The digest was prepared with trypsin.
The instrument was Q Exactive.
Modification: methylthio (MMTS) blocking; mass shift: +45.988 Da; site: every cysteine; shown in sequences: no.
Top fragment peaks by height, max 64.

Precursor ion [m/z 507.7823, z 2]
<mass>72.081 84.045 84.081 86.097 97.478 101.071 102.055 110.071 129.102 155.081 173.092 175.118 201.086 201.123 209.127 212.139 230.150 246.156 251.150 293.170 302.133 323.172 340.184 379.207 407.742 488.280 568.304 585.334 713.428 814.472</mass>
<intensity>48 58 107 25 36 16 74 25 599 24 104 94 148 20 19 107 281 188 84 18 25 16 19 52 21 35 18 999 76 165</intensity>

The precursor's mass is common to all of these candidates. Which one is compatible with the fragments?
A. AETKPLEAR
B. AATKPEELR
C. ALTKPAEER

Candidate A: AETKPLEAR. Matched ions (b and y): 10 for A, 1 for B and 1 for C.

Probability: 0.99
Explained peaks: immonium E-H2O at 84.045, immonium K-NH3 at 84.081, immonium L/I at 86.097, immonium E at 102.055, a2 at 173.092, y1 at 175.118, b2 at 201.086, internal-TK-H2O at 212.139, internal-TK at 230.150, y2 at 246.156, y5²⁺ at 293.170, b3 at 302.133, internal-PLE at 340.184, y7²⁺ at 407.742, y4 at 488.280, y5-NH3 at 568.304, y5 at 585.334, y6 at 713.428, y7 at 814.472